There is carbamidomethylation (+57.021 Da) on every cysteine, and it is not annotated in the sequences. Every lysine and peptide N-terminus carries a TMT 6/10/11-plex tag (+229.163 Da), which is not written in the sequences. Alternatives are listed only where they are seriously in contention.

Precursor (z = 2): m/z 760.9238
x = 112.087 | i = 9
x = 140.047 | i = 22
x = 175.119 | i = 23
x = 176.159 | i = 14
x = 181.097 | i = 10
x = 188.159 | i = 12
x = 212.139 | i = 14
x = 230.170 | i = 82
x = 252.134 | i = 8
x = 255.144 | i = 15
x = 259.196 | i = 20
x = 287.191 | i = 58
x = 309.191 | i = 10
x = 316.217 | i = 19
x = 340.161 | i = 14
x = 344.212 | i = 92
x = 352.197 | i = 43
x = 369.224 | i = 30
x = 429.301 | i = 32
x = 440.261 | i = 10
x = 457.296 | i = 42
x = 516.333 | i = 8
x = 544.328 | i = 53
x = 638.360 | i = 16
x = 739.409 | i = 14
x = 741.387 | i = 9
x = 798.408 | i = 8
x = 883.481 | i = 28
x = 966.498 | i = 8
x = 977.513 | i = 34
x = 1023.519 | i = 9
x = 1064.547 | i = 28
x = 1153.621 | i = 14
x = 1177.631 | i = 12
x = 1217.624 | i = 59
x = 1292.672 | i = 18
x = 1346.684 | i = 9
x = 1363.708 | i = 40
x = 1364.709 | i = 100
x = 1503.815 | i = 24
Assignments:
- y1+, 175.119
- y3+, 369.224
- y4+, 440.261
- y6+, 638.360
- y10+, 977.513
- y11+, 1064.547
- y12+, 1177.631
- b1+, 344.212
- b2+, 457.296
- b3+, 544.328
- b7+, 883.481
- y2-NH3+, 255.144
- y3-NH3+, 352.197
- a1+, 316.217
- a2+, 429.301
- a3+, 516.333
- PGGQ internal, 340.161
- immonium R-NH3, 112.087
- intact tag, 230.170
Best hit: NISPGGQPTAPPR
Probability correct: 0.99
Modified residues: only the fixed ones
Elemental formula: C63[13C]4H110N19[15N]O20
Calculated mass: 1519.8310 Da
Neutral mass: 1519.833 Da
Residues the ladder does not order: P4-Q7, P8-T9

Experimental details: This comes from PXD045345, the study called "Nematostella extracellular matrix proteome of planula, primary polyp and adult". The sample comes from Nematostella vectensis. Mesoglea decellularized with N-lauryl-sarcosinate and water washes; proteins solubilized in 1 M DTT at 90 °C, TCA precipitated, SP3 trypsin digestion, TMT10plex labelling pooled as TMT9plex, offline high pH RP fractionation, LC-MS/MS on Q Exactive. Sample conditions: material: decellularized mesoglea (extracellular matrix). The digesting enzyme was trypsin. The data come from Q Exactive.